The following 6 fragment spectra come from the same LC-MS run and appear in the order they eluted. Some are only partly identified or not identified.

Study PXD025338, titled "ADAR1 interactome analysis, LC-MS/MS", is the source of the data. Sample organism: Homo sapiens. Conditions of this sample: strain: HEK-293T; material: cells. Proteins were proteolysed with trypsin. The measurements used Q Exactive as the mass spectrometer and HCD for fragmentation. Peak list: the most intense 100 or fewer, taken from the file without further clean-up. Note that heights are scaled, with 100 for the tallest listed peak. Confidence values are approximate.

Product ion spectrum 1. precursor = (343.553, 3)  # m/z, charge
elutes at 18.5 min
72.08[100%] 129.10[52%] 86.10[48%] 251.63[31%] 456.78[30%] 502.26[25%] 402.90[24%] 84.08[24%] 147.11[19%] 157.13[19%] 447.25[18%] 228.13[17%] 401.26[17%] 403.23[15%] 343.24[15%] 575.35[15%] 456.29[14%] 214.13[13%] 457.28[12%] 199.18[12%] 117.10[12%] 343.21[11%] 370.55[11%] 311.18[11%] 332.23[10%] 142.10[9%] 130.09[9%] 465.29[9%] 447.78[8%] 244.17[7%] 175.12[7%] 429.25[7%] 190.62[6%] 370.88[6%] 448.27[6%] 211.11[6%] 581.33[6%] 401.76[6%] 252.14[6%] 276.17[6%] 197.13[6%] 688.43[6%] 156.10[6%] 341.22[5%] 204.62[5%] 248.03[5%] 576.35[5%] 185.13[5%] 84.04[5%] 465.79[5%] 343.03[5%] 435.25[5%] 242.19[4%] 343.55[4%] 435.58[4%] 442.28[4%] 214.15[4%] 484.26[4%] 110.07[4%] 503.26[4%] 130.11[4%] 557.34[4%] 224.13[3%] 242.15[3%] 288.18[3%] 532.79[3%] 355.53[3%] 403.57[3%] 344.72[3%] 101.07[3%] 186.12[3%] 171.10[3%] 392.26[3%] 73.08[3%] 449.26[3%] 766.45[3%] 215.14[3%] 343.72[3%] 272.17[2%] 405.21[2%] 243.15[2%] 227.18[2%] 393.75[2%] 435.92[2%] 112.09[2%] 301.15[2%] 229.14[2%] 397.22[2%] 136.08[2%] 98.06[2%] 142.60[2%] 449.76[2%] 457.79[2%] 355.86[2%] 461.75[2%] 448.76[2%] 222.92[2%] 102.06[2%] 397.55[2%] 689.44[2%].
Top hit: LNIVSIGKGK, probability 60%
Annotated peaks: 147.11 [y1]; 332.23 [y3]; 688.43 [y7]; 401.26 [y8++]; 228.13 [b2]; 341.22 [b3]; 129.10 [y1-H2O]; 130.09 [y1-NH3]; 186.12 [y2-H2O]; 392.26 [y8-H2O++]; 211.11 [b2-NH3]; 343.55 [precursor+++]; 243.15 [int. GKG]; 72.08 [V immonium]; 84.08 [K-NH3 immonium]; 86.10 [L/I immonium]; 73.08 [V immonium M+1]; 130.11 [y1-H2O M+1]; 229.14 [b2 M+1]; 401.76 [y8++ M+1]; 689.44 [y7 M+1]

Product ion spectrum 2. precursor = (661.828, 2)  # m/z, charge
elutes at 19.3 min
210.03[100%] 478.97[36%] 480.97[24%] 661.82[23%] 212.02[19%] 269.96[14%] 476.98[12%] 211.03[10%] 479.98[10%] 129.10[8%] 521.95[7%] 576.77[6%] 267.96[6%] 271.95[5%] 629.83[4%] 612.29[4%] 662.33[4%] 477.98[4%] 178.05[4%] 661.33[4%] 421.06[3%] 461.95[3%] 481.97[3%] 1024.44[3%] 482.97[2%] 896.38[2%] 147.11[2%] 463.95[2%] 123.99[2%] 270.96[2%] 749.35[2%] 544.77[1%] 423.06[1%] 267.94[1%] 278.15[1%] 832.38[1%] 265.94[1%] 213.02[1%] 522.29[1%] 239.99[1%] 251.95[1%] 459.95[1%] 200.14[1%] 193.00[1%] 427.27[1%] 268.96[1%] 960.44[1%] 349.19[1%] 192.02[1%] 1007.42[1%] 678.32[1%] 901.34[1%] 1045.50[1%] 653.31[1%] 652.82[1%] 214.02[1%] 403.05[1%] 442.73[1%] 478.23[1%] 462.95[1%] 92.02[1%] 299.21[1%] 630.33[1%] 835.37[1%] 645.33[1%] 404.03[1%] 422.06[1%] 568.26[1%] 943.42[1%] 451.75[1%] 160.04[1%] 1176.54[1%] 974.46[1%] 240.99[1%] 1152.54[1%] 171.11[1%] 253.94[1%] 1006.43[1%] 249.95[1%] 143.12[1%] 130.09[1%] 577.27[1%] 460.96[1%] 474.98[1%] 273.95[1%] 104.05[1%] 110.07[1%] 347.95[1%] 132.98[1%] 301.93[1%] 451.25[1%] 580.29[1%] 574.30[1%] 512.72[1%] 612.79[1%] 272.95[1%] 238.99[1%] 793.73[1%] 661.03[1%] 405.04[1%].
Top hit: VAKQM(+15.99)AAEEAMK, probability 90%
Intensity explained: 21%
Annotated peaks: 147.11 [y1]; 278.15 [y2]; 349.19 [y3]; 478.23 [y4]; 678.32 [y6]; 749.35 [y7]; 896.38 [y8]; 1024.44 [y9]; 512.72 [y9++]; 1152.54 [y10]; 576.77 [y10++]; 612.29 [y11++]; 171.11 [b2]; 299.21 [b3]; 427.27 [b4]; 574.30 [b5]; 645.33 [b6]; 974.46 [b9]; 1045.50 [b10]; 1176.54 [b11]; 129.10 [y1-H2O]; 130.09 [y1-NH3]; 832.38 [y8-CH4SO]; 960.44 [y9-CH4SO]; 1006.43 [y9-H2O]; 1007.42 [y9-NH3]; 544.77 [y10-CH4SO++]; 568.26 [y10-NH3++]; 580.29 [y11-CH4SO++]; 143.12 [a2]; 629.83 [precursor-CH4SO++]; 652.82 [precursor-H2O++]; 653.31 [precursor-NH3++]; 661.82 [precursor++]; 104.05 [M immonium]; 577.27 [y10++ M+1]; 612.79 [y11++ M+1]; 630.33 [precursor-CH4SO++ M+1]; 662.33 [precursor++ M+1]

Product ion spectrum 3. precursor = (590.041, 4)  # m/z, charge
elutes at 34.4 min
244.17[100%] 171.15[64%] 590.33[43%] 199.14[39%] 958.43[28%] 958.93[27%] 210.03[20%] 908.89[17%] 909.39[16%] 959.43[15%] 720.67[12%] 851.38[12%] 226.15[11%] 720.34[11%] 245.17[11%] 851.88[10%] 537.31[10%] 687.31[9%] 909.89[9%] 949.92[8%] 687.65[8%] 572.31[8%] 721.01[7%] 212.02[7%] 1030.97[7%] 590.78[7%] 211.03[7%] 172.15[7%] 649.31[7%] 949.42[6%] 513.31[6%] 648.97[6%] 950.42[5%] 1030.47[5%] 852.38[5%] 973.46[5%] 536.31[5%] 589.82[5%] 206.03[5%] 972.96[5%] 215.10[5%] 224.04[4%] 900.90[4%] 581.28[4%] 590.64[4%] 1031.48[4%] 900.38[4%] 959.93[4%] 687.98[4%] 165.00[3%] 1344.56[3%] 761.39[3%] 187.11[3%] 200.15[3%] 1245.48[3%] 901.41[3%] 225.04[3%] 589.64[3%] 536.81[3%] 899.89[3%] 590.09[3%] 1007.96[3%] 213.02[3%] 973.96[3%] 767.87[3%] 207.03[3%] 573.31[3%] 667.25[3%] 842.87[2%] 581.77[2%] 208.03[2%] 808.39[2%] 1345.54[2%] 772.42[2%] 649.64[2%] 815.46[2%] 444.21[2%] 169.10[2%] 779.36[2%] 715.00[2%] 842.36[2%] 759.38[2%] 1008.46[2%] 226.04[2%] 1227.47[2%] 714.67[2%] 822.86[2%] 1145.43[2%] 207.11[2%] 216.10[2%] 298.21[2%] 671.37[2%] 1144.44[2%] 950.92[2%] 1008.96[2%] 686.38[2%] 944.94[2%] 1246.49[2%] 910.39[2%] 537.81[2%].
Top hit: VVVDGSGQC(+57.02)HSTDTVKNTLDPK, probability 90%
Intensity explained: 46%
Annotated peaks: 244.17 [y2]; 815.46 [y7]; 808.39 [y14++]; 972.96 [y18++]; 648.97 [y18+++]; 1030.47 [y19++]; 687.31 [y19+++]; 720.34 [y20+++]; 199.14 [b2]; 298.21 [b3]; 226.15 [y2-H2O]; 171.15 [a2]; 187.11 [int. VD-CO]; 215.10 [int. VD]; 216.10 [int. NT]; 444.21 [int. NTLD]; 172.15 [a2 M+1]; 200.15 [b2 M+1]; 245.17 [y2 M+1]; 649.31 [y18+++ M+1]; 649.64 [y18+++ M+2]; 687.65 [y19+++ M+1]; 687.98 [y19+++ M+2]; 720.67 [y20+++ M+1]; 721.01 [y20+++ M+2]; 973.46 [y18++ M+1]; 973.96 [y18++ M+2]; 1030.97 [y19++ M+1]; 1031.48 [y19++ M+2]

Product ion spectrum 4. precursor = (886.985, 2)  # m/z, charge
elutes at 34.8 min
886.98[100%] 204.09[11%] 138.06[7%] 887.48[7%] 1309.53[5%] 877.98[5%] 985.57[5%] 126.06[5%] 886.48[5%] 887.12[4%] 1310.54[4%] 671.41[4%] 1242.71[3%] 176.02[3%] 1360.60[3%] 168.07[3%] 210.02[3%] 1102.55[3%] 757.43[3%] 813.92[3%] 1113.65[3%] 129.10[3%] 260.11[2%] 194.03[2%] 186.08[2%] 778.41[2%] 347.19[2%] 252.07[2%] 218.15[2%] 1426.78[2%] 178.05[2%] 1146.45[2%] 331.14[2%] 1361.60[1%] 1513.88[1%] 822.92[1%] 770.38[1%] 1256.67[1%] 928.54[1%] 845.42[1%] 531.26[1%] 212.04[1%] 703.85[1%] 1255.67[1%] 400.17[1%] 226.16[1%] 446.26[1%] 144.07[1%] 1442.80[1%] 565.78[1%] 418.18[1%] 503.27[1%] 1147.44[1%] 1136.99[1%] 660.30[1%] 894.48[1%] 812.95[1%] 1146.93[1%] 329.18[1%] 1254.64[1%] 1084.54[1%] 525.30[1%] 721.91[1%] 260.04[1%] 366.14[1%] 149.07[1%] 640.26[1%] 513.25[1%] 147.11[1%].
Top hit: MQASIEKGGSLPKVEAK, probability 99%
Intensity explained: 68%
Annotated peaks: 147.11 [y1]; 218.15 [y2]; 347.19 [y3]; 446.26 [y4]; 671.41 [y6]; 928.54 [y9]; 985.57 [y10]; 1113.65 [y11]; 1242.71 [y12]; 1442.80 [y14]; 721.91 [y14++]; 1513.88 [y15]; 757.43 [y15++]; 260.11 [b2]; 331.14 [b3]; 418.18 [b4]; 531.26 [b5]; 660.30 [b6]; 845.42 [b8]; 1102.55 [b11]; 1426.78 [b14]; 778.41 [b15++]; 813.92 [b16++]; 129.10 [y1-H2O]; 329.18 [y3-H2O]; 812.95 [y16-NH3++]; 400.17 [b4-H2O]; 513.25 [b5-H2O]; 770.38 [b7-H2O]; 1084.54 [b11-H2O]; 877.98 [precursor-H2O++]; 886.98 [precursor++]; 226.16 [int. PK]; 525.30 [int. PKVEA]; 887.48 [precursor++ M+1]

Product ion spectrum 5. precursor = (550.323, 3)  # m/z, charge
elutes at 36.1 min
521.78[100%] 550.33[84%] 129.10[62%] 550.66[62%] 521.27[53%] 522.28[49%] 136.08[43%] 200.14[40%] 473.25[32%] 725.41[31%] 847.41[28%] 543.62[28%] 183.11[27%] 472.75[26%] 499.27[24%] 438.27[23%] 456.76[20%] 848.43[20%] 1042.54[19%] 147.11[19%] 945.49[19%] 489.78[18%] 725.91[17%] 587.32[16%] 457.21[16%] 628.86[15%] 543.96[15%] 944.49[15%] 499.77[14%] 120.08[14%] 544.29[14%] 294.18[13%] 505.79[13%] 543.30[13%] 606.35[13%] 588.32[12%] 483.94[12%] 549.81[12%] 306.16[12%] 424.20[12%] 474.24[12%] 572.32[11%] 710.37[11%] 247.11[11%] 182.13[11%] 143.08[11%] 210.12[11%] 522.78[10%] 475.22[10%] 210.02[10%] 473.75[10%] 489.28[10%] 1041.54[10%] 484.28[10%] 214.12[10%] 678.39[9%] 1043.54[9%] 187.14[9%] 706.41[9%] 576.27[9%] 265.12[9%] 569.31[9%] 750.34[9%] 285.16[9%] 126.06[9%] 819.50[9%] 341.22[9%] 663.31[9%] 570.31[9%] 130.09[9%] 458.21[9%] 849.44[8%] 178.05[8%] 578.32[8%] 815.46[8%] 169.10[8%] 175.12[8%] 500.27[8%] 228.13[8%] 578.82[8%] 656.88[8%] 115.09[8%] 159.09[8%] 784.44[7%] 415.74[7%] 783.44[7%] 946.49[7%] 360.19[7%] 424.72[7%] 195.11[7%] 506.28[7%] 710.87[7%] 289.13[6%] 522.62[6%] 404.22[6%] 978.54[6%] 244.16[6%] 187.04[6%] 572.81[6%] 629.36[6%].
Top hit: AKHVKHELAEIVFK, probability 99%
Intensity explained: 23%
Annotated peaks: 147.11 [y1]; 294.18 [y2]; 706.41 [y6]; 819.50 [y7]; 543.30 [y9++]; 656.88 [y11++]; 725.41 [y12++]; 483.94 [y12+++]; 200.14 [b2]; 415.74 [b7++]; 572.32 [b10++]; 628.86 [b11++]; 678.39 [b12++]; 129.10 [y1-H2O]; 130.09 [y1-NH3]; 182.13 [b2-H2O]; 183.11 [b2-NH3]; 210.12 [b4-NH3++]; 120.08 [F immonium]; 484.28 [y12+++ M+1]; 629.36 [b11++ M+1]; 725.91 [y12++ M+1]

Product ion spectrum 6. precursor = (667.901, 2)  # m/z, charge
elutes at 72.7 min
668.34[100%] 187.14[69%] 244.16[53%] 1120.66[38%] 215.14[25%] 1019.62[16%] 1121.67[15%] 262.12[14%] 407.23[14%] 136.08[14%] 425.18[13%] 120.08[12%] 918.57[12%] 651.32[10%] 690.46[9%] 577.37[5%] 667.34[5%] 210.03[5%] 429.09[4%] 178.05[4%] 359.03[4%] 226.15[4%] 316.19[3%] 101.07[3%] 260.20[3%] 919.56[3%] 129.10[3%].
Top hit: TLTTDILFGLLK, probability 99%
Intensity explained: 46%
Annotated peaks: 260.20 [y2]; 577.37 [y5]; 690.46 [y6]; 918.57 [y8]; 1019.62 [y9]; 1120.66 [y10]; 215.14 [b2]; 316.19 [b3]; 129.10 [y1-H2O]; 187.14 [a2]; 120.08 [F immonium]; 1121.67 [y10 M+1]